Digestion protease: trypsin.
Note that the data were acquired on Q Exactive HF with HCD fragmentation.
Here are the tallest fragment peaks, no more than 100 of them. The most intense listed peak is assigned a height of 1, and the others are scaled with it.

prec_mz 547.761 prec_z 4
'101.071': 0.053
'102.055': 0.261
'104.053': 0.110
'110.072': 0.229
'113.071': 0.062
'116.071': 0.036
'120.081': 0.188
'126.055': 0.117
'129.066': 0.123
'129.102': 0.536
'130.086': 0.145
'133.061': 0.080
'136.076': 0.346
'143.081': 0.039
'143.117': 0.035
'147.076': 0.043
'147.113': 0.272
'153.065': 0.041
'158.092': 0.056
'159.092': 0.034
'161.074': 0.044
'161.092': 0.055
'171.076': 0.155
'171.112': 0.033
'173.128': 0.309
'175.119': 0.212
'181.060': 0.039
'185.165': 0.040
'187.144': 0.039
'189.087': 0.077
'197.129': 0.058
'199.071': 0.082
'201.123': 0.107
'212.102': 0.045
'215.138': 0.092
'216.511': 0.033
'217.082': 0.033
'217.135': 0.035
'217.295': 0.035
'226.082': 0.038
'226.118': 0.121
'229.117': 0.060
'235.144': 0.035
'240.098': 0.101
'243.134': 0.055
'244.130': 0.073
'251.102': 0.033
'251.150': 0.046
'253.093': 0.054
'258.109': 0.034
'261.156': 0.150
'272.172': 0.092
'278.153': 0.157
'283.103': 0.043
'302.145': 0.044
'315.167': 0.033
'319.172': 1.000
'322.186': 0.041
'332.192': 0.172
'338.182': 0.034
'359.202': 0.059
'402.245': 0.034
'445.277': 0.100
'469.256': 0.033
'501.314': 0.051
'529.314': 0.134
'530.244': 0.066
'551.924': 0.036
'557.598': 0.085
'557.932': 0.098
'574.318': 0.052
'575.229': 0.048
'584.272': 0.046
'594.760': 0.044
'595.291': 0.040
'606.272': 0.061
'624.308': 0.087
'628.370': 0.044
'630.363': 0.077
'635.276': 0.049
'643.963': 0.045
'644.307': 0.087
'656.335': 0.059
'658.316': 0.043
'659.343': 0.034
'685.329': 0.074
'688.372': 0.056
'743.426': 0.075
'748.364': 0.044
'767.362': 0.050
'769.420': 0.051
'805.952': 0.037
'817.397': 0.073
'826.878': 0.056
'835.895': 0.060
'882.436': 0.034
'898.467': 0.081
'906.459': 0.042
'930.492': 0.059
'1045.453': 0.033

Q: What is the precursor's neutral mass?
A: 2187.015 Da, calculated as (m/z − 1.00728) × 4.

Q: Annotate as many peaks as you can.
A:
y1 147.113
y2 261.156
y3 332.192
y4 445.277
y5 574.318
y7 817.397
y8 930.492
y13++ 767.362
y14++ 835.895
y14+++ 557.598
y15+++ 595.291
y16+++ 624.308
b2 217.082
y1-H2O 129.102
y1-NH3 130.086
y2-NH3 244.130
y3-NH3 315.167
y14-H2O++ 826.878
b2-H2O 199.071
a1 102.055
a2 189.087
int SIH 338.182
M immonium 104.053
H immonium 110.072
y14+++ M+1 557.932

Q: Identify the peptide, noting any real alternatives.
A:
1. ESTSIHDMNDKLENELANK: 99%

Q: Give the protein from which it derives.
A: Liprin-alpha-2 (PPFIA2, O75334), residues 353 to 371.

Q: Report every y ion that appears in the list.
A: y1, y2, y3, y4, y5, y7, y8, y13, y14, y15 and y16.

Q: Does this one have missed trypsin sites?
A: 1 missed: after K11.